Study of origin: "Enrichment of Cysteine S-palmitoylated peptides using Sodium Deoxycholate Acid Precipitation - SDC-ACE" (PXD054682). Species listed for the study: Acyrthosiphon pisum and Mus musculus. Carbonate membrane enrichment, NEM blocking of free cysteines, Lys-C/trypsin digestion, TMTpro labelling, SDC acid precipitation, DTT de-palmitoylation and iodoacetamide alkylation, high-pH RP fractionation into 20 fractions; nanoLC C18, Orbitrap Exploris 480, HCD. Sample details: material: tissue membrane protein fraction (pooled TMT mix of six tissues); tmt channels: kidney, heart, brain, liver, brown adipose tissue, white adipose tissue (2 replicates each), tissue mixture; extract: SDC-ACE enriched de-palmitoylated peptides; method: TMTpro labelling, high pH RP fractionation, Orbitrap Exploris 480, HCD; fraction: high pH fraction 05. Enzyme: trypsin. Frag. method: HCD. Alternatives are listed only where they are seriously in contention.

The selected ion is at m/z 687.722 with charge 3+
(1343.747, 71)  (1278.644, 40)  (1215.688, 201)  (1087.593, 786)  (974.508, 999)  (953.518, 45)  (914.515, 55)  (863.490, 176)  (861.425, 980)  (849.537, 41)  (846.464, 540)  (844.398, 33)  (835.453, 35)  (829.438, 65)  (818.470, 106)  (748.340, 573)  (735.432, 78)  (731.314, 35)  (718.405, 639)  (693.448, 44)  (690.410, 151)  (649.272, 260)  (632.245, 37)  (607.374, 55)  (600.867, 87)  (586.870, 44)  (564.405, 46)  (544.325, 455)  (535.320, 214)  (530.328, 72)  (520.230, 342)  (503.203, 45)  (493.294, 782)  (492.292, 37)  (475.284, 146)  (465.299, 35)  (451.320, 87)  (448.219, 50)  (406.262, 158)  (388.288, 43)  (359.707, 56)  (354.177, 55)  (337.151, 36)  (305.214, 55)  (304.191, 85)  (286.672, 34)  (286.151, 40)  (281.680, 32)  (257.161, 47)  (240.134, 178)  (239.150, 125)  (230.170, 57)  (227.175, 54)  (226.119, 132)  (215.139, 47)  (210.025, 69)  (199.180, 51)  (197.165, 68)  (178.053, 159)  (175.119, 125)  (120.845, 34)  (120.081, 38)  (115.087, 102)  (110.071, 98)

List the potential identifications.
TSPQQK[+304.2071]LIIVEGC[+57.0215]QR
How sure: 99%
Lower-ranked matches: none

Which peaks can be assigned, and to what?
  175.119 y(1)
  520.230 y(4)
  649.272 y(5)
  748.340 y(6)
  861.425 y(7)
  974.508 y(8)
  1087.593 y(9)
  544.325 b(7)^2
  600.867 b(8)^2
  286.151 y(2)-NH3
  503.203 y(4)-NH3
  632.245 y(5)-NH3
  731.314 y(6)-NH3
  844.398 y(7)-NH3
  535.320 b(7)-H2O^2
  199.180 LI-CO internal
  226.119 PQ internal
  227.175 LI internal
  354.177 PQQ internal
  305.214 cleaved tag

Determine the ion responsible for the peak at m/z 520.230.
m/z 520.230 is due to y(4), that is, the last 4 residues (GCQR), charge 1+.

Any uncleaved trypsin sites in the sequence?
It contains 1, located after K6.